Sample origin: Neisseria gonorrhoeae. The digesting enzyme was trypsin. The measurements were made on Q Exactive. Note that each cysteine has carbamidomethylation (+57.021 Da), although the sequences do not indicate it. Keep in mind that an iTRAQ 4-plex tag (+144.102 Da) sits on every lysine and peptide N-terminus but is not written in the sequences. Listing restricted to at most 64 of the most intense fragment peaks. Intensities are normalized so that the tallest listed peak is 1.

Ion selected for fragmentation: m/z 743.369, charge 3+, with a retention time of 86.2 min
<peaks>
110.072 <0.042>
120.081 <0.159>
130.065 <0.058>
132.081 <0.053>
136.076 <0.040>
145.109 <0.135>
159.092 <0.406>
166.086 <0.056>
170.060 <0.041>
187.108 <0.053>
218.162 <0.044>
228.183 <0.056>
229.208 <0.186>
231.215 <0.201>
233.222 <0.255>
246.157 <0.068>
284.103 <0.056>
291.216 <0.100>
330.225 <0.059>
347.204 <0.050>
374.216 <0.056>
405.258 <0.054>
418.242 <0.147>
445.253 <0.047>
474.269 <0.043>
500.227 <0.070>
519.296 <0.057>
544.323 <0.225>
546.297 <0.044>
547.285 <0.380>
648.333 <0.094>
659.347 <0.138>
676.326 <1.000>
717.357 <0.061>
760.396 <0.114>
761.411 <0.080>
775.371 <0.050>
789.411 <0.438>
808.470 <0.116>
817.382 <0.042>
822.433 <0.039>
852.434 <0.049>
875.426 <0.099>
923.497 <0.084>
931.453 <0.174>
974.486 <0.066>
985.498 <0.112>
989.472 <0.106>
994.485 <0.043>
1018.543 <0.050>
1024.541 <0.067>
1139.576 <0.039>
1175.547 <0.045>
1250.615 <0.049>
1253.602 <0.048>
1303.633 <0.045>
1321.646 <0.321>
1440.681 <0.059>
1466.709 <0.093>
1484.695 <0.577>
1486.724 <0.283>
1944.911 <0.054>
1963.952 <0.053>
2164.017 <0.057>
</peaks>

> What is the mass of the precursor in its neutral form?
Evaluating 3 × (m/z − 1.00728) gives 2227.085 Da.

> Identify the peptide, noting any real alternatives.
TTAEEIWNDTDGKVDVF 99%

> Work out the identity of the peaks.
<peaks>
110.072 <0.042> unknown
120.081 <0.159> imm. F
130.065 <0.058> unknown
132.081 <0.053> unknown
136.076 <0.040> unknown
145.109 <0.135> intact tag
159.092 <0.406> imm. W
166.086 <0.056> y(1)
170.060 <0.041> unknown
187.108 <0.053> unknown
218.162 <0.044> a(1)
228.183 <0.056> unknown
229.208 <0.186> unknown
231.215 <0.201> unknown
233.222 <0.255> unknown
246.157 <0.068> b(1)
284.103 <0.056> unknown
291.216 <0.100> unknown
330.225 <0.059> internal GK
347.204 <0.050> b(2)
374.216 <0.056> unknown
405.258 <0.054> unknown
418.242 <0.147> b(3)
445.253 <0.047> internal DGK
474.269 <0.043> unknown
500.227 <0.070> unknown
519.296 <0.057> unknown
544.323 <0.225> internal DGKV
546.297 <0.044> internal TDGK
547.285 <0.380> b(4)
648.333 <0.094> a(5)
659.347 <0.138> unknown
676.326 <1.000> b(5)
717.357 <0.061> unknown
760.396 <0.114> unknown
761.411 <0.080> a(6)
775.371 <0.050> unknown
789.411 <0.438> b(6)
808.470 <0.116> y(6)
817.382 <0.042> unknown
822.433 <0.039> unknown
852.434 <0.049> unknown
875.426 <0.099> b(13)++
923.497 <0.084> y(7)
931.453 <0.174> unknown
974.486 <0.066> unknown
985.498 <0.112> unknown
989.472 <0.106> unknown
994.485 <0.043> unknown
1018.543 <0.050> unknown
1024.541 <0.067> y(8)
1139.576 <0.039> y(9)
1175.547 <0.045> unknown
1250.615 <0.049> unknown
1253.602 <0.048> unknown
1303.633 <0.045> unknown
1321.646 <0.321> unknown
1440.681 <0.059> unknown
1466.709 <0.093> unknown
1484.695 <0.577> unknown
1486.724 <0.283> unknown
1944.911 <0.054> unknown
1963.952 <0.053> b(15)
2164.017 <0.057> unknown
</peaks>